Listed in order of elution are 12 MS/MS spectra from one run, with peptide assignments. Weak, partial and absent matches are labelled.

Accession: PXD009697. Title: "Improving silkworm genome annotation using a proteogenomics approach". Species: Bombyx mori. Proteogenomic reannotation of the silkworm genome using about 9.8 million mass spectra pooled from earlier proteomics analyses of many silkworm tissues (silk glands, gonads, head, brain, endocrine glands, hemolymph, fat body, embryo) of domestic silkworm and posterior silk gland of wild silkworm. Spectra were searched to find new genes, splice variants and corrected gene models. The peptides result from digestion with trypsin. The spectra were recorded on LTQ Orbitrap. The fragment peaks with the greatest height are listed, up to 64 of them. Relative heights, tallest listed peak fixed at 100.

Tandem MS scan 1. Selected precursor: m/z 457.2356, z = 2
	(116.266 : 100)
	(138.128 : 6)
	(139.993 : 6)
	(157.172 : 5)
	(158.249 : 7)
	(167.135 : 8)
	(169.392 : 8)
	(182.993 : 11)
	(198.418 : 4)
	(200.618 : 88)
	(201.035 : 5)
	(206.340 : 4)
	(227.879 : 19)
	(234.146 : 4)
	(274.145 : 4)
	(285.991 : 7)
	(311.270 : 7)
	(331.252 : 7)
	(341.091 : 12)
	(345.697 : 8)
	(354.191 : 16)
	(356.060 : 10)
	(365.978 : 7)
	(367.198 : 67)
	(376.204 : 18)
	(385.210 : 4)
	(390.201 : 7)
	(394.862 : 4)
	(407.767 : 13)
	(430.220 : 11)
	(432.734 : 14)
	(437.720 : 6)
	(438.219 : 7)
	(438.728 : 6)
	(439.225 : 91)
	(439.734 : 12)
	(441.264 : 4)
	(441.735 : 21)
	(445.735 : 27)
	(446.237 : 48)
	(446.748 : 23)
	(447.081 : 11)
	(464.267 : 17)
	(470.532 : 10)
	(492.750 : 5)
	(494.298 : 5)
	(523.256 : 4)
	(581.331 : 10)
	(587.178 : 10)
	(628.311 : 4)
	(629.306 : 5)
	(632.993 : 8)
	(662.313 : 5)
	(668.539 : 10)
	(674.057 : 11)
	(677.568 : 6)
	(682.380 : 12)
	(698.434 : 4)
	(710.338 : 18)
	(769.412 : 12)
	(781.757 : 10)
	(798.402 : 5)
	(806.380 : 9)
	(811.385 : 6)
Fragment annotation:
  234.146 y2
  376.204 y7-H2O^2
  385.210 y7^2
  494.298 y4
  581.331 y5
  662.313 b7-H2O
  682.380 y6
  769.412 y7
Sequence: SGSTSFISK
ID confidence: 80%

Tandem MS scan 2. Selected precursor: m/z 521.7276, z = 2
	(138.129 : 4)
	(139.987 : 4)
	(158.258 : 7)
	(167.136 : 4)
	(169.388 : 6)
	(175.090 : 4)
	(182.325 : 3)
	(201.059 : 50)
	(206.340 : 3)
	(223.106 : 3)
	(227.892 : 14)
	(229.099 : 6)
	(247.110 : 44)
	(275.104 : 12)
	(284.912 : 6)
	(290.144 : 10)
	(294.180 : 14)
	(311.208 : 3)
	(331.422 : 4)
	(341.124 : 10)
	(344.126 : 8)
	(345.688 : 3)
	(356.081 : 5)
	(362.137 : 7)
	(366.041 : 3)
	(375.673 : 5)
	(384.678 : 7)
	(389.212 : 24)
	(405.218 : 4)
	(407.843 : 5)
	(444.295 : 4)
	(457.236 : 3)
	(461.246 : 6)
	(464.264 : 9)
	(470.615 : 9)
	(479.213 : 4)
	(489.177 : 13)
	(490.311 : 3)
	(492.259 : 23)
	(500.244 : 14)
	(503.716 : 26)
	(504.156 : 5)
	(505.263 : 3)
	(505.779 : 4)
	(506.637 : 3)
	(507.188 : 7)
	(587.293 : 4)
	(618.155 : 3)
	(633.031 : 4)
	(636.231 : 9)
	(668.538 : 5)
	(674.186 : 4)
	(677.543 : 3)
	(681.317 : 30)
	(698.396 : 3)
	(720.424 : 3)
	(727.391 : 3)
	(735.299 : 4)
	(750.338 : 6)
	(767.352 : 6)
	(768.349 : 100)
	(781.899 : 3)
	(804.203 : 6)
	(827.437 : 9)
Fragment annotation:
  247.110 a2
  275.104 b2
  290.144 y2
  344.126 b3-H2O
  362.137 b3
  375.673 y6-H2O^2
  384.678 y6^2
  389.212 y3
  479.213 SYEV internal
  500.244 y4-H2O
  507.188 b4-H2O
  636.231 b5-H2O
  681.317 y5
  735.299 b6-H2O
  750.338 y6-H2O
  768.349 y6
Sequence: C[+58.0055]LSYEVN[+0.9840]R
ID confidence: 40%

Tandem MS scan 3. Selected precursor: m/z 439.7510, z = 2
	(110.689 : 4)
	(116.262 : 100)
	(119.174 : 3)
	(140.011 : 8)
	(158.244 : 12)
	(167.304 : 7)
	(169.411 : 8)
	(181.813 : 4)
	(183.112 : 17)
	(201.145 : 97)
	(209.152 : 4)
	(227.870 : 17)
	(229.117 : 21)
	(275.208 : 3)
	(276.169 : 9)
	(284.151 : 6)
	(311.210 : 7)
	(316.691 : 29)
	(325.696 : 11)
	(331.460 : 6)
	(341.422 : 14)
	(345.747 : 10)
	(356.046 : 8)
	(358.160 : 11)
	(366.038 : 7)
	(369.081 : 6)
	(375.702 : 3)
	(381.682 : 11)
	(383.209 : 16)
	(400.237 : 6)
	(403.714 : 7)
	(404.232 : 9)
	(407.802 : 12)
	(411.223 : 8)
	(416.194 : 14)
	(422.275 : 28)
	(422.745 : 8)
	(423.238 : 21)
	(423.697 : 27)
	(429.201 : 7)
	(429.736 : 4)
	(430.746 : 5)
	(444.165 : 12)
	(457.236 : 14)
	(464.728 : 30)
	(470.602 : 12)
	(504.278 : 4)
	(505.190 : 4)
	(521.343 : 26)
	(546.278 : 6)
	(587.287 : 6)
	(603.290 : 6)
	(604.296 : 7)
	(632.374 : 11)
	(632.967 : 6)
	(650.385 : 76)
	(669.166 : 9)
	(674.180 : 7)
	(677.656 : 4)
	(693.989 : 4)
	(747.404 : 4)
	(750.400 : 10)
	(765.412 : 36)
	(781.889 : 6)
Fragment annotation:
  229.117 b2
  275.208 y2
  316.691 y5-H2O^2
  325.696 y5^2
  358.160 b3
  383.209 y6^2
  422.275 y3
  430.746 prec-H2O^2
  504.278 EVFK internal
  521.343 y4
  604.296 b5
  632.374 y5-H2O
  650.385 y5
  747.404 y6-H2O
  765.412 y6
Sequence: LDEVFKK
ID confidence: 95%
Cleavages seen: 5 of 6; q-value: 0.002; Termini: one end was not made by the enzyme

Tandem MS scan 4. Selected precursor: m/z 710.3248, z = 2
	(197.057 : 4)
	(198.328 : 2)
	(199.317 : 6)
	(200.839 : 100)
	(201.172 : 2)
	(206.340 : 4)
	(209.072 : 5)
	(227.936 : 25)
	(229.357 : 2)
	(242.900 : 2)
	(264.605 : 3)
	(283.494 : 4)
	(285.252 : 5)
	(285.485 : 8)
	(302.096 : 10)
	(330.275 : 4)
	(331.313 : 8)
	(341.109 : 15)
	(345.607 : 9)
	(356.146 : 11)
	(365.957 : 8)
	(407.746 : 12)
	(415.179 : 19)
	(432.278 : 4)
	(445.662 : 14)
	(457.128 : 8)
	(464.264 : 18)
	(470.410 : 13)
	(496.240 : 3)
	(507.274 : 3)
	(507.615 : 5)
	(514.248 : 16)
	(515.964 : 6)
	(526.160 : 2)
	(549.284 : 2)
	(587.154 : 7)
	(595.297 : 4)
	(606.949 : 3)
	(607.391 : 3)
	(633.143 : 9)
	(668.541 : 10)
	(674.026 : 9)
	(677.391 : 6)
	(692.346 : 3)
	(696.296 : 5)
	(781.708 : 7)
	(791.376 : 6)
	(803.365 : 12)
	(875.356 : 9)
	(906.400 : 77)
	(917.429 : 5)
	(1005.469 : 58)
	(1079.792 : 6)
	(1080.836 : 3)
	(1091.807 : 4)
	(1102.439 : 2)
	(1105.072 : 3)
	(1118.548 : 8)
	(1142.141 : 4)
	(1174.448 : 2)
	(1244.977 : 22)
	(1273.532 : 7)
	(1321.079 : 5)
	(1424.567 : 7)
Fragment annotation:
  302.096 b3
  415.179 b4
  432.278 y4
  496.240 b5-H2O
  514.248 b5
  595.297 y11^2
  791.376 y7
  906.400 y8
  1005.469 y9
  1118.548 y10
  1273.532 b12
Sequence: DDALVDDDESVVK
ID confidence: 99%
Cleavages seen: 7 of 12; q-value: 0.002; Source protein: Translocon-associated protein subunit alpha (778461, A0A8R2QW39); Residues: 48-60; Termini: one end was not made by the enzyme

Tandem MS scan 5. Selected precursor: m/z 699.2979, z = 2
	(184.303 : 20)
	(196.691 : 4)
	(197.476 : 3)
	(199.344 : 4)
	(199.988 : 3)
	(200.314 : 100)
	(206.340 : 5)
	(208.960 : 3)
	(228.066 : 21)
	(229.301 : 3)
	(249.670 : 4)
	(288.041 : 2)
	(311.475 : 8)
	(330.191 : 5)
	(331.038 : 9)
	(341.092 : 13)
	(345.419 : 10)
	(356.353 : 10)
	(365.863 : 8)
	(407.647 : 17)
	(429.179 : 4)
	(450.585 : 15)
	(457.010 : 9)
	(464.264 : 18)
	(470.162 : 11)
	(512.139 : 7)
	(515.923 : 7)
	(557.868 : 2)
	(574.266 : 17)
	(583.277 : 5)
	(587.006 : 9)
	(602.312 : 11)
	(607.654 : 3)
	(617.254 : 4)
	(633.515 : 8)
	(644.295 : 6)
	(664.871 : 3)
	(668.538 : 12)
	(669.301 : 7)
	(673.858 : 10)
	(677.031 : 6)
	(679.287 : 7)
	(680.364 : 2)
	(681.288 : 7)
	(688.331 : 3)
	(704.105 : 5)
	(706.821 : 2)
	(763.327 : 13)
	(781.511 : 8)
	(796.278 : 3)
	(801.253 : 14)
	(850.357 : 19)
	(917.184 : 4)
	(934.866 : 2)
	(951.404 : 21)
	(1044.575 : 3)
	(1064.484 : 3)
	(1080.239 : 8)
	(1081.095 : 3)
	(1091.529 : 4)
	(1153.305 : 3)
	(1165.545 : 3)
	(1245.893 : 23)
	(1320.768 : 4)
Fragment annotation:
  429.179 b4-H2O
  574.266 y11-H2O^2
  583.277 y11^2
  602.312 y6
  617.254 b6-H2O
  763.327 y7
  796.278 b7
  850.357 y8
  951.404 y9
  1064.484 y10
  1165.545 y11
Sequence: AC[+58.0055]TLTSC[+58.0055]PTEAGK
ID confidence: 80%

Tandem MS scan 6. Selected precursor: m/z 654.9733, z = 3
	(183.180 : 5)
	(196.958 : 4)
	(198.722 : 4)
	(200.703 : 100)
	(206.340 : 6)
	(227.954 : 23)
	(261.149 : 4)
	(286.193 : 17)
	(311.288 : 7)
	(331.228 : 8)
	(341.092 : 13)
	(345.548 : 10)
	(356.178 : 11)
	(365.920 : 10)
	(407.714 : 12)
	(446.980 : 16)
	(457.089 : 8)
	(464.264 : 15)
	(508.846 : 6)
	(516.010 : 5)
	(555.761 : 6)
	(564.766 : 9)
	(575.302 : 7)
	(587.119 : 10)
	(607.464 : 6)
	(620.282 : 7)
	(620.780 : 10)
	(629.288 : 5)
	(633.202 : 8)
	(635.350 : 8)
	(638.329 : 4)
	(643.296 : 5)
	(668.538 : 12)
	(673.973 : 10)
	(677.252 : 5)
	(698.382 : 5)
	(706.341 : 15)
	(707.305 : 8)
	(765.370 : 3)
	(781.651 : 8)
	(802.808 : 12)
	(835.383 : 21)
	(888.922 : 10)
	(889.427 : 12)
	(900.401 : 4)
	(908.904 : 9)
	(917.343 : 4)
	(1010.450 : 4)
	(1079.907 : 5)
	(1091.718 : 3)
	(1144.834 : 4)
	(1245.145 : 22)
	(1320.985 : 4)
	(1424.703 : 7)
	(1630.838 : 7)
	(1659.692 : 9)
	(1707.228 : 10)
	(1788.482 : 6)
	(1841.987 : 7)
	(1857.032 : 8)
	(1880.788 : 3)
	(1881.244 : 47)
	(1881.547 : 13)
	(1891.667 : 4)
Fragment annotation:
  555.761 b10-H2O^2
  564.766 b10^2
  575.302 y5
  620.282 b11-H2O^2
  620.780 b11-NH3^2
  629.288 b11^2
  706.341 y6
  835.383 y7
  888.922 y15^2
  889.427 y15^2+i
  908.904 b16^2
Sequence: GETFVHTNELQ[+0.9840]MEEAVK
ID confidence: 75%

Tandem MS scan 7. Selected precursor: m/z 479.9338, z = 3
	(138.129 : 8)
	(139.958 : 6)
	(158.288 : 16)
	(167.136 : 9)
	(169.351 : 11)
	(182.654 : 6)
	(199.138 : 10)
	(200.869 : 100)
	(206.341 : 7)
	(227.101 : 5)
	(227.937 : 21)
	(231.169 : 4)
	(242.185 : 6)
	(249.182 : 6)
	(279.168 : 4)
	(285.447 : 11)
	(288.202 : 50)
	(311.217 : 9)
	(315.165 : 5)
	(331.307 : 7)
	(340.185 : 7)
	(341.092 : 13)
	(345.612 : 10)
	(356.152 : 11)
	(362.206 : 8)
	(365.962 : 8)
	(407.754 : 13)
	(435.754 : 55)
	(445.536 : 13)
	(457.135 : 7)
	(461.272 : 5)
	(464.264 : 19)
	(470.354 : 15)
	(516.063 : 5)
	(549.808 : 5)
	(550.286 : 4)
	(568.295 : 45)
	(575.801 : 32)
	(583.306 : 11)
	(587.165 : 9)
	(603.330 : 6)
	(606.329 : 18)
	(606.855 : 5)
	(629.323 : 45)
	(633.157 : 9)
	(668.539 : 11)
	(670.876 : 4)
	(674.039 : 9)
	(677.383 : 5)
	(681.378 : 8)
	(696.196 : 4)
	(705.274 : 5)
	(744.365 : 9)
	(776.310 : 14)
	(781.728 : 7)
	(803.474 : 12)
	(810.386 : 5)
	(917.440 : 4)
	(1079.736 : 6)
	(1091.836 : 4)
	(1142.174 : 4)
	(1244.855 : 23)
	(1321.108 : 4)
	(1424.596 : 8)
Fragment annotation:
  227.101 b2
  288.202 y2
  315.165 y5^2
  340.185 b3
  435.754 y7^2
  549.808 y9^2
  550.286 b5-H2O
  568.295 b5
  575.801 b10^2
  629.323 y5
  670.876 y11^2
  681.378 b6
Sequence: PEILDIKPEDLR
ID confidence: 99%
Cleavages seen: 7 of 11; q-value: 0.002; Termini: one end was not made by the enzyme

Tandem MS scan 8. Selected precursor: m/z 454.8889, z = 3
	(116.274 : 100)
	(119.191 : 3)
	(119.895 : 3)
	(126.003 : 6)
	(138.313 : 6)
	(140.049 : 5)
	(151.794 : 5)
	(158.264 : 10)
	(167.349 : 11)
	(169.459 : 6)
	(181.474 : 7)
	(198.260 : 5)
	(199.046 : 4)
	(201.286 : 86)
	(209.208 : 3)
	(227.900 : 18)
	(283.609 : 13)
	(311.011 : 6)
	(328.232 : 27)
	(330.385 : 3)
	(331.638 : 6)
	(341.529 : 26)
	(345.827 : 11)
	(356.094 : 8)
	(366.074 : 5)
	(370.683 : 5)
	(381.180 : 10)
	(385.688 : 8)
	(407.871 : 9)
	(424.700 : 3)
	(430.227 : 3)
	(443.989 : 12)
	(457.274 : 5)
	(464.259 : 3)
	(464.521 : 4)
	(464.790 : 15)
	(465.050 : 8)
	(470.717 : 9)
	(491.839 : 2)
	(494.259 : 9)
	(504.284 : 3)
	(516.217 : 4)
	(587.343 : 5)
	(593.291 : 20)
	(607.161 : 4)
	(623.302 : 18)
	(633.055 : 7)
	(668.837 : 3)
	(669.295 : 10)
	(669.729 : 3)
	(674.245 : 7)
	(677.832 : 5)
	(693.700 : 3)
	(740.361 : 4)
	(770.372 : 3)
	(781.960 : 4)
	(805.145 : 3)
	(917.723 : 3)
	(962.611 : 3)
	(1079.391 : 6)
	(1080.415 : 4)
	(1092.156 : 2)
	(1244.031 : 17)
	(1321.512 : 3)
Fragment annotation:
  370.683 b6^2
  385.688 y6^2
  430.227 b4
  494.259 y4
  516.217 y8-NH3^2
  593.291 b5
  623.302 y5
  740.361 b6
  770.372 y6
Sequence: KVSDYFEQ[+0.9840]FAK
ID confidence: 35%

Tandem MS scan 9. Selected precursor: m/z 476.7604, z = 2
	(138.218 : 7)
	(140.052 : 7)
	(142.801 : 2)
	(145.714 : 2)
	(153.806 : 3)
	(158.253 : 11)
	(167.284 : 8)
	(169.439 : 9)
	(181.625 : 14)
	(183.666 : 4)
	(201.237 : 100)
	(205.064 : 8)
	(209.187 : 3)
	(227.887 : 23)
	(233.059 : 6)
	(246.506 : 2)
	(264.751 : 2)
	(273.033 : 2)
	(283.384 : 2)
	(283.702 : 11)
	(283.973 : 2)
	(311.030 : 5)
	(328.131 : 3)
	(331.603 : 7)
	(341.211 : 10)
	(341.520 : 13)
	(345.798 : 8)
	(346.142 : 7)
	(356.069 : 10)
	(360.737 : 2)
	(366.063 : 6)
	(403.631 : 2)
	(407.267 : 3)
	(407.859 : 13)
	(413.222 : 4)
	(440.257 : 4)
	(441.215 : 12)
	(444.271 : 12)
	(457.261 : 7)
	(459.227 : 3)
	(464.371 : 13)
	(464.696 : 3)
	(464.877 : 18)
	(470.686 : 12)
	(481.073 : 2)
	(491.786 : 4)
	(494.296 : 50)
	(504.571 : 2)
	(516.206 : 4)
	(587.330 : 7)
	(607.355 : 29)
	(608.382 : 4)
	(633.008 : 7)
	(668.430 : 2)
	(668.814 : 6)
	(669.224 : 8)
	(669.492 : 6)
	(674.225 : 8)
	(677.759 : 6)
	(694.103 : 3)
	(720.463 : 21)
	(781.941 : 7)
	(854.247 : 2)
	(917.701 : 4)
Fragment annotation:
  205.064 a2
  233.059 b2
  328.131 b3-H2O
  346.142 b3
  360.737 y6^2
  407.267 y3
  441.215 b4-H2O
  459.227 b4
  494.296 y4
  720.463 y6
Sequence: C[+58.0055]ALISFIK
ID confidence: 40%

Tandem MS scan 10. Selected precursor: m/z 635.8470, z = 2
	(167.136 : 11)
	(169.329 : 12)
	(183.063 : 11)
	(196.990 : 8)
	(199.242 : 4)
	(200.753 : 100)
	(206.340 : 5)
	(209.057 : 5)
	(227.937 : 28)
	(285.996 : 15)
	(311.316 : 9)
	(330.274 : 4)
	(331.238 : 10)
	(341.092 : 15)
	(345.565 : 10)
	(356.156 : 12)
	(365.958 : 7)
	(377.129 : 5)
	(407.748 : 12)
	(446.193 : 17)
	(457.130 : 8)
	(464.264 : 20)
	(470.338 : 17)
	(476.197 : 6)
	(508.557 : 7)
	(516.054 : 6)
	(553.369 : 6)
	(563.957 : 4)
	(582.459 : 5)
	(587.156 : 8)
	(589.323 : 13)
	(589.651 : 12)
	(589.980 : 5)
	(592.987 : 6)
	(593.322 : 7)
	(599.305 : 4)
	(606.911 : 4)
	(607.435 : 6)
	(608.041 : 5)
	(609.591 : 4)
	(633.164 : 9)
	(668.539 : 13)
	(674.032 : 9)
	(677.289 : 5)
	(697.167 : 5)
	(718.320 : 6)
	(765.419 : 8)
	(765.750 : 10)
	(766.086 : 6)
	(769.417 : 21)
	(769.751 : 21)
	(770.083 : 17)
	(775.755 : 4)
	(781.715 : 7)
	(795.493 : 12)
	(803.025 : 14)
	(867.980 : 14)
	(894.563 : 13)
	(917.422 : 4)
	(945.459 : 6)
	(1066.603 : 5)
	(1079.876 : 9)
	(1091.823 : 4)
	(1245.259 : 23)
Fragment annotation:
  377.129 y4
  476.197 y5
  553.369 b6
  718.320 y7
  795.493 b8
  894.563 b9
  1066.603 b11
Sequence: LVLGGLEIVGDDA
ID confidence: 85%
Cleavages seen: 4 of 12; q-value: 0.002; Termini: one end was not made by the enzyme

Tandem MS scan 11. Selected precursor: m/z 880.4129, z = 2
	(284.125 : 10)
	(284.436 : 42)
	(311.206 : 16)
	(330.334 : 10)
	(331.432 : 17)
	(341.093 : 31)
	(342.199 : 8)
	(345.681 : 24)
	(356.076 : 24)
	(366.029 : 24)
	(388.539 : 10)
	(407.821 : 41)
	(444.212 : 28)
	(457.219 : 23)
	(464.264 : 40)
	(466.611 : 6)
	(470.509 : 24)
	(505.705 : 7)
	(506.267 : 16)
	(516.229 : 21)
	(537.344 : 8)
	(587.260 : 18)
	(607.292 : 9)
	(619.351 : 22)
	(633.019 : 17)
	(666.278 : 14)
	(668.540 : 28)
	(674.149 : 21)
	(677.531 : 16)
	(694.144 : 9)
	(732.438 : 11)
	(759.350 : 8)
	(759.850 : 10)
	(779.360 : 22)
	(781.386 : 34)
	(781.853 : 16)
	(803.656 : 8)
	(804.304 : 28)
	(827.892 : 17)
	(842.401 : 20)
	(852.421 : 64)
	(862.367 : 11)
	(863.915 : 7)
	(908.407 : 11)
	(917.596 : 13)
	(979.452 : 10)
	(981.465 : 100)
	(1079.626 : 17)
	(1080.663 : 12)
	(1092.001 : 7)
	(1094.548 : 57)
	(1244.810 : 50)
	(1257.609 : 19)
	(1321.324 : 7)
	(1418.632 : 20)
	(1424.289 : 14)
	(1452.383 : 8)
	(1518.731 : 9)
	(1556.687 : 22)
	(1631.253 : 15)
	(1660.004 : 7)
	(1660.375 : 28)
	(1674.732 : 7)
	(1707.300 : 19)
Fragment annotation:
  342.199 b3
  666.278 b5
  759.350 y13^2
  759.850 y13^2+i
  779.360 b6
  781.386 y7
  852.421 y8
  908.407 b7
  981.465 y9
  1094.548 y10
  1257.609 y11
  1418.632 y12
  1556.687 b13
Sequence: LEVC[+58.0055]YIEAN[-17.0265]GFYLGK
ID confidence: 35%

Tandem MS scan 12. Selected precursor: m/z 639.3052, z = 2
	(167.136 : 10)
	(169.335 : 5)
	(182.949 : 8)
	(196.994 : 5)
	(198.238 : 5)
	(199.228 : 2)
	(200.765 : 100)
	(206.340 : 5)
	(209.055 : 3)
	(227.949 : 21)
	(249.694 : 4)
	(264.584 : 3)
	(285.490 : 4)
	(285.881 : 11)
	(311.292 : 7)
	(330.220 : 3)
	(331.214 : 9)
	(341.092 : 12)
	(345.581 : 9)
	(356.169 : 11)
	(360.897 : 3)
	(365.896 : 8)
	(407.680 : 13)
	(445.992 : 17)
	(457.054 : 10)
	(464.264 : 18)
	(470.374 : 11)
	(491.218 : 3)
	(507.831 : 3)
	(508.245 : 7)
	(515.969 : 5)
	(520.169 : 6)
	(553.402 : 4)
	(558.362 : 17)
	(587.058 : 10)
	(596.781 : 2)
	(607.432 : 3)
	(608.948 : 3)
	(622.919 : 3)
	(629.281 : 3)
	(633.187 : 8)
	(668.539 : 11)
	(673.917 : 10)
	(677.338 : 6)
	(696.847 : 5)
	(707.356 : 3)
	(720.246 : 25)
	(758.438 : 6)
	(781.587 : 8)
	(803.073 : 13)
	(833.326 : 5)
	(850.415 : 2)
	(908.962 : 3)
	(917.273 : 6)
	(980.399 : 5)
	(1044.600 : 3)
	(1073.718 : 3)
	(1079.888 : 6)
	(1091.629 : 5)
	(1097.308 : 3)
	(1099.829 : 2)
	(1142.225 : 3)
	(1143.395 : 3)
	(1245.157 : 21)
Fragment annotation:
  520.169 y5
  558.362 b5
  720.246 y7
  758.438 b7
  833.326 y8
  980.399 y9
Sequence: IALFIAEGGPEC[+58.0055]
ID confidence: 50%